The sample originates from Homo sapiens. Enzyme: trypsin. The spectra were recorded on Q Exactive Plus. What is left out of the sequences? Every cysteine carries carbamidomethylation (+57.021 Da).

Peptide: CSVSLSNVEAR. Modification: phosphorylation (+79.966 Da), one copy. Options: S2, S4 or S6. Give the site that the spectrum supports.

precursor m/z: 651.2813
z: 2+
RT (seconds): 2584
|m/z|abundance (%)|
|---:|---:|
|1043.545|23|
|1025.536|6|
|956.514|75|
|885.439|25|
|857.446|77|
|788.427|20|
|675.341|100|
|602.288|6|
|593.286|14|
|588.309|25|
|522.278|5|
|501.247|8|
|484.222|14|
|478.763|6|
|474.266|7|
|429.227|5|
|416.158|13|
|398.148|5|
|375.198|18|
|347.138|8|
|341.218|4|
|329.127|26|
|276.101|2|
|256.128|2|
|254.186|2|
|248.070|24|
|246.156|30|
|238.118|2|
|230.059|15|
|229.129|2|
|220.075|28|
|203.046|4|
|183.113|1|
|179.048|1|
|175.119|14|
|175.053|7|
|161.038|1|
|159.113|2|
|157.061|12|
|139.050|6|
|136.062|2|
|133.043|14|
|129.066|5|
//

S4 fits b2 at 248.070 and b3 at 347.138; the alternative, S2, fails to. Fits S4, not S6: y6 at 675.341 and y7 at 788.427. The modification sits at S4, so the peptide is CSVS(ph)LSNVEAR.

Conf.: 99%
Peak annotations: 133.04 is a1; 175.12 is y1; 220.08 is a2; 229.13 is y2-NH3; 230.06 is b2-H2O; 246.16 is y2; 248.07 is b2; 329.13 is b3-H2O; 347.14 is b3; 375.20 is y3; 416.16 is b4-H3PO4; 429.23 is y8-H3PO4++; 474.27 is y4; 478.76 is y9-H3PO4++; 522.28 is y10-H3PO4++; 588.31 is y5; 602.29 is parent-H3PO4++; 675.34 is y6; 788.43 is y7; 857.45 is y8-H3PO4; 956.51 is y9-H3PO4; 1043.55 is y10-H3PO4